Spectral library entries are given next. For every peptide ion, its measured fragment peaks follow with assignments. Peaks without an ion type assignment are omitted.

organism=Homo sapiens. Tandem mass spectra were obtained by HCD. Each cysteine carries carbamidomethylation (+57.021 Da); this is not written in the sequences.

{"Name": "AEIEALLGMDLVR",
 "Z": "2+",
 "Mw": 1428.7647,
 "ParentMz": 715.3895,
 "Mz": [102.056, 173.092, 175.119, 185.128, 201.087, 215.140, 243.134, 274.188, 296.161, 314.171, 387.271, 425.201, 427.257, 443.213, 486.259, 496.238, 502.299, 514.251, 599.340, 627.339, 633.338, 690.360, 803.444, 916.531, 987.568, 1116.608, 1229.693],
 "h": [75, 112, 158, 44, 551, 99, 197, 22, 23, 344, 150, 51, 49, 112, 50, 21, 60, 199, 24, 103, 104, 999, 690, 385, 412, 284, 102],
 "label": ["imm E", "a2+", "y1+", "internal-AL", "b2+", "internal-EI-CO", "internal-EI", "y2+", "b3-H2O+", "b3+", "y3+", "b4-H2O+", "internal-IEAL", "b4+", "a5+", "b5-H2O+", "y4+", "b5+", "a6+", "b6+", "y5+", "y6+", "y7+", "y8+", "y9+", "y10+", "y11+"]}
Reliability: 99%

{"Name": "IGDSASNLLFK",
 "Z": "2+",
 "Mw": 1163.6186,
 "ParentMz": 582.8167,
 "Mz": [84.081, 86.097, 87.056, 120.081, 129.102, 130.087, 143.118, 147.113, 171.113, 286.140, 294.181, 315.167, 407.267, 520.349, 721.422, 792.464, 879.495, 994.522, 1033.530, 1051.541],
 "h": [31, 999, 40, 253, 68, 26, 62, 67, 116, 48, 73, 19, 29, 15, 81, 48, 70, 81, 21, 211],
 "label": ["imm K-NH3", "imm L/I", "imm N", "imm F", "y1-H2O+", "y1-NH3+", "a2+", "y1+", "b2+", "b3+", "y2+", "internal-SNL", "y3+", "y4+", "y6+", "y7+", "y8+", "y9+", "y10-H2O+", "y10+"]}
Reliability: 99%

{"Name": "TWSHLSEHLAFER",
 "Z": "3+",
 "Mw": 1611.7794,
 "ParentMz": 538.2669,
 "Mz": [120.081, 159.092, 175.119, 260.139, 288.134, 338.183, 451.230, 489.727, 494.748, 522.266, 551.290, 619.818, 635.352, 663.333, 772.408, 823.375, 841.388, 988.482, 1101.571],
 "h": [999, 177, 438, 943, 338, 240, 317, 234, 145, 986, 201, 313, 639, 776, 295, 176, 182, 688, 582],
 "label": ["imm F", "imm W", "y1+", "a2+", "b2+", "internal-SHL", "y3+", "b8++", "y8++", "y4+", "y9++", "y10++", "y5+", "y11++", "y6+", "b7-H2O+", "b7+", "y8+", "y9+"]}
Reliability: 99%

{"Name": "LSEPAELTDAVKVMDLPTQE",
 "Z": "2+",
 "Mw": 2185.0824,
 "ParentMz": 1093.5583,
 "Mz": [102.055, 169.097, 183.112, 199.107, 201.122, 227.101, 258.108, 259.091, 276.119, 298.140, 377.166, 411.223, 456.207, 457.197, 474.220, 587.312, 609.280, 627.297, 722.370, 880.444, 928.969, 956.461, 1009.472, 1027.497, 1060.534, 1126.551, 1159.584, 1345.642, 1446.716, 1559.769, 1712.882, 1713.885],
 "h": [77, 75, 71, 37, 61, 36, 115, 110, 216, 165, 71, 128, 81, 101, 999, 136, 93, 159, 35, 33, 92, 37, 64, 95, 137, 68, 74, 84, 97, 81, 150, 176],
 "label": ["imm E", "internal-PA", "b2-H2O+", "internal-PT", "b2+", "internal-EP", "y2-H2O+", "y2-NH3+", "y2+", "internal-EPA", "y3+", "internal-PAEL", "y4-H2O+", "y4-NH3+", "y4+", "y5+", "b6-H2O+", "b6+", "b7-H2O+", "y16++", "y17++", "b9+", "b10-H2O+", "b10+", "y9+", "b11+", "y10+", "y12+", "y13+", "y14+", "b16+", "b16+ 13C"]}
Reliability: 99%

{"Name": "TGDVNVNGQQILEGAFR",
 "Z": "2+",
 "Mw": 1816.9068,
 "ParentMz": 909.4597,
 "Mz": [120.081, 158.092, 159.077, 175.119, 186.122, 187.107, 214.118, 215.102, 274.103, 322.187, 345.174, 355.160, 373.171, 450.246, 469.201, 470.187, 487.212, 558.286, 569.256, 579.287, 586.283, 692.373, 805.455, 933.516, 1061.562, 1118.598, 1215.616, 1232.638, 1233.641, 1445.747, 1446.745],
 "h": [34, 36, 46, 203, 60, 83, 210, 32, 655, 170, 234, 49, 85, 482, 79, 258, 185, 46, 188, 267, 291, 513, 258, 307, 89, 681, 238, 982, 999, 290, 326],
 "label": ["imm F", "y1-NH3+", "b2+", "y1+", "internal-VN-CO", "internal-DV-CO", "internal-VN", "internal-DV", "b3+", "y2+", "a4+", "b4-H2O+", "b4+", "y4+", "b5-H2O+", "b5-NH3+", "b5+", "a6+", "b6-NH3+", "y5+", "b6+", "y6+", "y7+", "y8+", "y9+", "y10+", "y11-NH3+", "y11+", "y11+ 13C", "y13+", "y13+ 13C"]}
Reliability: 99%